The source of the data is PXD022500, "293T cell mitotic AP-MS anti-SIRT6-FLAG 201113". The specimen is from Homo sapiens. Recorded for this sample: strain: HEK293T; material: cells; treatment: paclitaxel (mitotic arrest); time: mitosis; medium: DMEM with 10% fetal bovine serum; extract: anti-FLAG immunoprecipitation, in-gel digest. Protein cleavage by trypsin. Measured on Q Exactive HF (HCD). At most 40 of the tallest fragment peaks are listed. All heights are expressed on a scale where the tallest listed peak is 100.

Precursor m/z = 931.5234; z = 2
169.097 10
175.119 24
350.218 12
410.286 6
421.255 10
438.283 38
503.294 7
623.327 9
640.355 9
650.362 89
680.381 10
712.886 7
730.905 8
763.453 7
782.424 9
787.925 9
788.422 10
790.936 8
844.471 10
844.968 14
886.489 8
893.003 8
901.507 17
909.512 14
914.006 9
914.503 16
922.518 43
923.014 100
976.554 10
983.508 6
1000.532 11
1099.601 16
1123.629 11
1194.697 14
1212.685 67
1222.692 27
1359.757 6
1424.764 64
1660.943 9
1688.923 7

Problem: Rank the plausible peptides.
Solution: APIRPDIVNFVHTNLR, almost certain

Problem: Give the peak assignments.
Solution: 175.119 is y1 +R, 503.294 is y4 +TNL, 640.355 is y5 +H, 886.489 is y7 +FV, 1000.532 is y8 +N, 1099.601 is y9 +V, 1212.685 is y10 +I, 1424.764 is y12 +PD, 712.886 is y12^2, 790.936 is y13^2 +R, 169.097 is b2 +AP, 438.283 is b4 +IR, 650.362 is b6 +PD, 763.453 is b7 +I, 976.554 is b9 +VN, 1123.629 is b10 +F, 1222.692 is b11 +V, 1359.757 is b12 +H, 680.381 is b12^2, 730.905 is b13^2 +T, 787.925 is b14^2 +N, 844.471 is b15^2 +L, 623.327 is y5-NH3, 983.508 is y8-NH3, 782.424 is y13-NH3^2, 421.255 is b4-NH3, 410.286 is a4, 1194.697 is a11, 922.518 is precursor-H2O^2, 923.014 is precursor-NH3^2, 788.422 is b14^2 iso1, 844.968 is b15^2 iso1

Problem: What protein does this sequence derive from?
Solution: Large ribosomal subunit protein uL4 (RPL4, P36578), residues 30 to 45.

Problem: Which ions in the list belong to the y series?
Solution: y1, y4, y5, y7, y8, y9, y10, y12 and y13.